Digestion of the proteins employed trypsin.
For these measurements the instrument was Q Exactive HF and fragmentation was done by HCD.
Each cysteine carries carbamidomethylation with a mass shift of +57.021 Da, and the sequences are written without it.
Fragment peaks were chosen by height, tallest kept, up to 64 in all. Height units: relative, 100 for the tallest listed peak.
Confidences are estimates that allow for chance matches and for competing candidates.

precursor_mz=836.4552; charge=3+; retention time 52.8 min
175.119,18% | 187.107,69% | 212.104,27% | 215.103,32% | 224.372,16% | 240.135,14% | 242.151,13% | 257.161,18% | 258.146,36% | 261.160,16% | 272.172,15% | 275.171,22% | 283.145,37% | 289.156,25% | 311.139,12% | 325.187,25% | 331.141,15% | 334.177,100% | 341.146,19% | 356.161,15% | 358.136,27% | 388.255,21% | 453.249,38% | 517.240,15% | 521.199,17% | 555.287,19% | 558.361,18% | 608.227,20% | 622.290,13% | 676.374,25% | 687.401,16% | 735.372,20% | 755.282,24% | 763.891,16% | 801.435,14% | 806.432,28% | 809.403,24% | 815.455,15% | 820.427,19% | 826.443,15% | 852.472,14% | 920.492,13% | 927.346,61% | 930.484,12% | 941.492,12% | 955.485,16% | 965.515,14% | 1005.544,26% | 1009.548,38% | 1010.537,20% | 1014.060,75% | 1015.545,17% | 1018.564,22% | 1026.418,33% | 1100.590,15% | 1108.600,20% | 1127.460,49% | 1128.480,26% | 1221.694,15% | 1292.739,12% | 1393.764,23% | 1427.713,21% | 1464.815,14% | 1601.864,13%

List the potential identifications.
IGYFPNLTHATALVGHQEGIIQK, probability 99%

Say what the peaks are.
334.177 is b3 | 1014.060 is y19++ | 1009.548 is y9 | 258.146 is y2-NH3 | 1005.544 is y19-NH3++ | 325.187 is PNL internal | 1393.764 is y13 | 275.171 is y2 | 388.255 is y3 | 1108.600 is y10 | 558.361 is y5 | 257.161 is y2-H2O | 687.401 is y6 | 815.455 is y7 | 1221.694 is y11 | 1464.815 is y14 | 801.435 is y15++ | 965.515 is y18++ | 1601.864 is y15 | 1292.739 is y12
Looks chimeric with: DVSGWTVGDFSYSDH (2+, m/z 836.35): 215.103 is b2 | 358.136 is y3 | 521.199 is y4 | 608.227 is y5 | 927.346 is y8 | 1026.418 is y9 | 1127.460 is y10